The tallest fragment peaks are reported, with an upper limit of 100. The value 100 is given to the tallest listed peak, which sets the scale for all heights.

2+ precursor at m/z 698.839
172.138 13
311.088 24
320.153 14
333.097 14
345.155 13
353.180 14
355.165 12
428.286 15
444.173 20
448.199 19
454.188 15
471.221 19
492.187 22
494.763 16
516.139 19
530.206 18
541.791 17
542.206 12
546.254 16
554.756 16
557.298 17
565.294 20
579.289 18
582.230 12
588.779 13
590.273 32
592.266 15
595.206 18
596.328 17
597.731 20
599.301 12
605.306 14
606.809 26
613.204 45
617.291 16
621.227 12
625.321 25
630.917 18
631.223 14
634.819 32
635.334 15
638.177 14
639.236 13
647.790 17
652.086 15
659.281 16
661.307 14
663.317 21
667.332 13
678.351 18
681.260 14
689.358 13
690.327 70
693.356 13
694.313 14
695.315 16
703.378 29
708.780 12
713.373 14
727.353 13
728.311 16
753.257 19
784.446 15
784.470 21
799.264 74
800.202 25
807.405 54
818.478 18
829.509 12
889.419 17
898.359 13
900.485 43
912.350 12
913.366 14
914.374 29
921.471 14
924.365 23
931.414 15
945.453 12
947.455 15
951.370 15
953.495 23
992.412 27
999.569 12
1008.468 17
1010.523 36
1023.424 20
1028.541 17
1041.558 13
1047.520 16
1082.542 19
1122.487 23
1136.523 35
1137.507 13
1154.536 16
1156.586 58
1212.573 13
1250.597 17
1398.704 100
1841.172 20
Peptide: no reliable match
Precursor neutral mass: 1395.663 Da

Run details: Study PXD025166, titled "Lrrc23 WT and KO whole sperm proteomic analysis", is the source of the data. Sample species: Mus musculus. Sample details: material: sperm; genotype: wild type; extract: urea lysate, trypsin digest. Protease used: trypsin. What were the spectra measured on? timsTOF Pro.